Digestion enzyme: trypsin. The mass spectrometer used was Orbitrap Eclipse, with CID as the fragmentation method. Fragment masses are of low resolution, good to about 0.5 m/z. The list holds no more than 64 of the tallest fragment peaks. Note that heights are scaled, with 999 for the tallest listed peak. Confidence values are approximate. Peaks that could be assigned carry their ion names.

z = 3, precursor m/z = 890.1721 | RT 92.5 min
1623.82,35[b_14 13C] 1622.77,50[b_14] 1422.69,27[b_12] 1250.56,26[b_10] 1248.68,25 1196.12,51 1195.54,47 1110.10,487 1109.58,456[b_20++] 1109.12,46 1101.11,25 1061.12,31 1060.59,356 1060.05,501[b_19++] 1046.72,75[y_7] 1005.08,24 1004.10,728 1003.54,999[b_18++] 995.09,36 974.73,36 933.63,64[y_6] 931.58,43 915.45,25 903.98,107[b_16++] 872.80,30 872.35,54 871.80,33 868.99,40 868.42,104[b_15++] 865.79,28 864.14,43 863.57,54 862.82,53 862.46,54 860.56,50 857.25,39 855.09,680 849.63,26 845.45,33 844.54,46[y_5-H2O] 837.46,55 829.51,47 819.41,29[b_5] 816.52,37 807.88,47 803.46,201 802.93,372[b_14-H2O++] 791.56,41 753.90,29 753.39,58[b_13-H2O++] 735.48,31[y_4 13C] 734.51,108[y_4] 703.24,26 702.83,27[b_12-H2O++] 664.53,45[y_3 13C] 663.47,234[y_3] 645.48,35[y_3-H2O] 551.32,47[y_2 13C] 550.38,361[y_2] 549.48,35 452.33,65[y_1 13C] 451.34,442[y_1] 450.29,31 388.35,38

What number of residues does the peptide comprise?
The peptide has 21 residues.

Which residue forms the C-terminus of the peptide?
K = lysine.

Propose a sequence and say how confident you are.
[TMTpro]-TNDIAGDGTTTATVLAQALVK[TMTpro]
Estimated confidence: firm

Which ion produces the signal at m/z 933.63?
m/z 933.63 is y_6: the last 6 residues (AQALVK), charge 1+.

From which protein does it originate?
Chaperonin GroEL (groEL, A0A291QDT9), residues 80 to 100.